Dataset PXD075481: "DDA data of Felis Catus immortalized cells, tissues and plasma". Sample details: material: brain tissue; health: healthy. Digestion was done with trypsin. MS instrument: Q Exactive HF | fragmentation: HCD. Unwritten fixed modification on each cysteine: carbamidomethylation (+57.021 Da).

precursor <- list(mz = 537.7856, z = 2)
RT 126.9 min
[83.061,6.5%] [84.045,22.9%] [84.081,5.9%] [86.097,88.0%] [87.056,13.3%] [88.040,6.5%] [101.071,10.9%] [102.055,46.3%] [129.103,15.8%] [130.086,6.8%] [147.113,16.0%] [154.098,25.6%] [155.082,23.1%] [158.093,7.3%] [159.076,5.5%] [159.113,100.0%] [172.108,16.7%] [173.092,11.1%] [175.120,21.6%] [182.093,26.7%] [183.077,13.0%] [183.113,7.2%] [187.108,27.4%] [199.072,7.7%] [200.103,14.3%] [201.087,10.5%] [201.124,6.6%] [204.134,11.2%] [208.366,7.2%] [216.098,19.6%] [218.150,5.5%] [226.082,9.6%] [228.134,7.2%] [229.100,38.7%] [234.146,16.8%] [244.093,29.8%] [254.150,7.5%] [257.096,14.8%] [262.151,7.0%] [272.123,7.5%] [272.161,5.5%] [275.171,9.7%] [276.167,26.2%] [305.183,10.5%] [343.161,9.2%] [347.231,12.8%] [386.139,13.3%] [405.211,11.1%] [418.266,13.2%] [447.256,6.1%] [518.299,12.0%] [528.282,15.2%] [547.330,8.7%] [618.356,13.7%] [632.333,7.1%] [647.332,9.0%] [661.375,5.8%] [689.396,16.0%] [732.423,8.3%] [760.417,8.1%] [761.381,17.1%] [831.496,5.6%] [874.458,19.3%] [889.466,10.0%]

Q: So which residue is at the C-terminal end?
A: Lysine (K)

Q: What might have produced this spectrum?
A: NEVATLTAAGK (90%)

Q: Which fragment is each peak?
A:
- 86.097: immonium L/I
- 102.055: immonium E
- 244.093: b2
- 187.108: y2-NH3
- 84.045: immonium E-H2O
- 216.098: a2
- 147.113: y1
- 129.103: y1-H2O
- 87.056: a1
- 204.134: y2
- 275.171: y3
- 226.082: b2-H2O
- 343.161: b3
- 732.423: y8
- 130.086: y1-NH3
- 447.256: y5
- 84.081: immonium K-NH3
- 831.496: y9
- 272.161: y6-NH3^2
Another precursor seems to contribute: QALNEIETR (2+, m/z 537.28): y1 175.120, b2 200.103, y2 276.167, y3 405.211, y5 647.332, y6 761.381, y7 874.458